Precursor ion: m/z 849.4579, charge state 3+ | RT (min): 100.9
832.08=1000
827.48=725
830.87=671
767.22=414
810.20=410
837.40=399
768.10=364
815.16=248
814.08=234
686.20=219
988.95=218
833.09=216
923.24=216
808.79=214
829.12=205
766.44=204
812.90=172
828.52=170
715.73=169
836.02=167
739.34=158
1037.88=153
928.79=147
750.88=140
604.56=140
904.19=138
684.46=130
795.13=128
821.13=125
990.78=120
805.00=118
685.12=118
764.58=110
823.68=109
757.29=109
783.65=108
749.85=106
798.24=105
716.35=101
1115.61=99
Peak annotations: y6 at 684.46; b12 at 1115.61; b17-H2O++ at 830.87; y19++ or b20++ at 988.95
Assignment: TALVDAASVSSLMTTTEAIIVEVPK
Certainty: weak, 60%
Runners-up: something else (weak, 40%)

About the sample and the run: Peptides were generated by digestion with trypsin. Fragment ions were generated by CID. Fragment tolerance: 0.5 m/z.